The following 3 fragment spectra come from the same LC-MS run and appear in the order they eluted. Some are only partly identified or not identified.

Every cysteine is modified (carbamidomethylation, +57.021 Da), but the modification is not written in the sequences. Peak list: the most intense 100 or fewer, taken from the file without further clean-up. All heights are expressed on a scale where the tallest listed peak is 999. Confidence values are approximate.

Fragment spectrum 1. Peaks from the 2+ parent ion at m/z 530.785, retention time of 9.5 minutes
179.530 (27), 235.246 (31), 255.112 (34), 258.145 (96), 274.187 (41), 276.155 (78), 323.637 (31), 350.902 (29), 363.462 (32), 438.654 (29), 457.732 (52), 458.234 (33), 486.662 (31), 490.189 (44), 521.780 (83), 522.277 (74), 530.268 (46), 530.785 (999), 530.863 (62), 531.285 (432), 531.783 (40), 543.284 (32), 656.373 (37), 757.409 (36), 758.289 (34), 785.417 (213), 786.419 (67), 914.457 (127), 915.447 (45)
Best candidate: REKELEEK
Certainty: 70%
Close rivals: none in contention
Neutral mass: 1059.555 Da
Fragment assignments:
  258.145 y2-18
  276.155 y2
  457.732 b7^2
  458.234 b7^2 M+1
  521.780 p-18^2
  522.277 p-18^2 M+1
  530.785 p^2
  531.285 p^2 M+1
  531.783 p^2 M+2
  543.284 b4
  656.373 b5
  757.409 y6-18
  785.417 b6
  786.419 b6 M+1
  914.457 b7

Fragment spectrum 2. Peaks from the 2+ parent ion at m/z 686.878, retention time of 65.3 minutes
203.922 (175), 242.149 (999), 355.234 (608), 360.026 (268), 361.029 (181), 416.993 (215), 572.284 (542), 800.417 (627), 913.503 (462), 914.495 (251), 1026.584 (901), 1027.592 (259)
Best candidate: no confident match
Neutral mass: 1371.741 Da

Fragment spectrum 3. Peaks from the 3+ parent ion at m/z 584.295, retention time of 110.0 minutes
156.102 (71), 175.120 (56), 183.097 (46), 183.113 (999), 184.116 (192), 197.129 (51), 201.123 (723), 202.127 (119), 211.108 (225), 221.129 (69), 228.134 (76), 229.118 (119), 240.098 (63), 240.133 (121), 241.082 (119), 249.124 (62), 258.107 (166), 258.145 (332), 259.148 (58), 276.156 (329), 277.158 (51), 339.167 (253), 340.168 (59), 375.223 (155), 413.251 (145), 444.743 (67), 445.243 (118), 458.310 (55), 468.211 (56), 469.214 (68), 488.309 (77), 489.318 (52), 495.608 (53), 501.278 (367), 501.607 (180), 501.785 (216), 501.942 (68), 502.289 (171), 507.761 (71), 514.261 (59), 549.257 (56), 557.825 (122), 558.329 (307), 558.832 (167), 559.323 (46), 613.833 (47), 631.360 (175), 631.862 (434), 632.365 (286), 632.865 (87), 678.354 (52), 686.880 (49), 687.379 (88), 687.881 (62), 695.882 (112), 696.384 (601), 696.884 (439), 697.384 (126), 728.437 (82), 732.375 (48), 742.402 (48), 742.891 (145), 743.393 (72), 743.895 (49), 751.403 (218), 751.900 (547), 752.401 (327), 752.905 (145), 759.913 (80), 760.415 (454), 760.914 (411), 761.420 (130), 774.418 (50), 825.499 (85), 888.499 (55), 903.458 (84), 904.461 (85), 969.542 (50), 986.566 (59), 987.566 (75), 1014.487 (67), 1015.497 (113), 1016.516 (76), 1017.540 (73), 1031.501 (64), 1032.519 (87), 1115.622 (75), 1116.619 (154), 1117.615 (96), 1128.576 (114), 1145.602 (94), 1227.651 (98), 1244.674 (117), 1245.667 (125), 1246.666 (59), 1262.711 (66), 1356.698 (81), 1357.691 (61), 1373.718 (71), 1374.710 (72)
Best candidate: not identified
Neutral mass: 1749.863 Da

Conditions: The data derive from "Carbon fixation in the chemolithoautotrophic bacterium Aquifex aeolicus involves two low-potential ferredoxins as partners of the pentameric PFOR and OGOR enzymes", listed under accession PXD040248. This sample is of Aquifex aeolicus origin. Shotgun proteomic profiling of the chemolithoautotrophic hyperthermophile Aquifex aeolicus grown on hydrogen, thiosulfate and CO2, to check which carbon fixation enzymes (reverse TCA cycle, putative Wood-Ljungdahl-like pathway) are produced. These two runs are duplicate total-protein extracts prepared with the S-Trap method; there is no experimental contrast. Recorded for this sample: strain: VF5; material: cells; medium: SME mineral medium with H2/CO2 and thiosulfate; time: late exponential phase; extract: soluble fraction. Digestion protease: trypsin. Instrument = Q Exactive; fragmentation = HCD.